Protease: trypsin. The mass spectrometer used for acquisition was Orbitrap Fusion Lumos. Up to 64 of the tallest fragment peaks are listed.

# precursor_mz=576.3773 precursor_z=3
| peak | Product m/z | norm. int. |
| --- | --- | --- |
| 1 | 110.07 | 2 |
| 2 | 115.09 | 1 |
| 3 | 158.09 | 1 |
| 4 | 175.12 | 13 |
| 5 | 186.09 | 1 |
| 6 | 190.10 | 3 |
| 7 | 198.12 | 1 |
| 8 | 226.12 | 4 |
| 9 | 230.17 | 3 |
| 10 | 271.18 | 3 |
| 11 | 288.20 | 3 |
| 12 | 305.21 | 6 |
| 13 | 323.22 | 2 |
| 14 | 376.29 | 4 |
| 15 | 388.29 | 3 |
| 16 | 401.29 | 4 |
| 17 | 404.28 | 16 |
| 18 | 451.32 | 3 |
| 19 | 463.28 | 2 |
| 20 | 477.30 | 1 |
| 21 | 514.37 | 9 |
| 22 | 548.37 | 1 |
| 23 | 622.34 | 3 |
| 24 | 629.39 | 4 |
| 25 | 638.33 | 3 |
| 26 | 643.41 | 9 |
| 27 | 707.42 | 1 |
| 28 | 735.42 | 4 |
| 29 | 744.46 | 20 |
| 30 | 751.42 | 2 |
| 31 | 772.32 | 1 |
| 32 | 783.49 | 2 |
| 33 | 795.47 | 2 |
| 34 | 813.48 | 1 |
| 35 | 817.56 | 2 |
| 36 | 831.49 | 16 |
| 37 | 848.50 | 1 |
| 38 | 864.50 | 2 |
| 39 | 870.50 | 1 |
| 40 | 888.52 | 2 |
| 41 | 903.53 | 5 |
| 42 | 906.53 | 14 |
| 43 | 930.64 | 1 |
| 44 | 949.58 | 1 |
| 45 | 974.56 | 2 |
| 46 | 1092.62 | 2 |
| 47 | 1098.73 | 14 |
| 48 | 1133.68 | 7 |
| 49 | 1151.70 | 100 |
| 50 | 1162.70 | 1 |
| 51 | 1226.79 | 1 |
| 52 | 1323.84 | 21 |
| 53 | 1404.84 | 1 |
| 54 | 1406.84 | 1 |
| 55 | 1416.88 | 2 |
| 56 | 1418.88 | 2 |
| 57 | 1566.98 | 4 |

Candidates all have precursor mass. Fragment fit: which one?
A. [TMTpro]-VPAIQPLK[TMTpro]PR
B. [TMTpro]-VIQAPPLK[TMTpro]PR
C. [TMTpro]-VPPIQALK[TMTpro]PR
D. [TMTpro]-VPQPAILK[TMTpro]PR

D: [TMTpro]-VPQPAILK[TMTpro]PR. Count the b and y ions that match: 5 for A, 4 for B, 5 for C and 8 for D.

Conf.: high
Peaks accounted for:
| m/z | ion |
|---|---|
| 1323.84 | y9+ |
| 404.28 | b1+ |
| 1098.73 | y7+ |
| 175.12 | y1+ |
| 305.21 | cleaved tag |
| 629.39 | b3+ |
| 376.29 | a1+ |
| 817.56 | y4+ |
| 158.09 | y1-NH3+ |
| 930.64 | y5+ |
| 1226.79 | y8+ |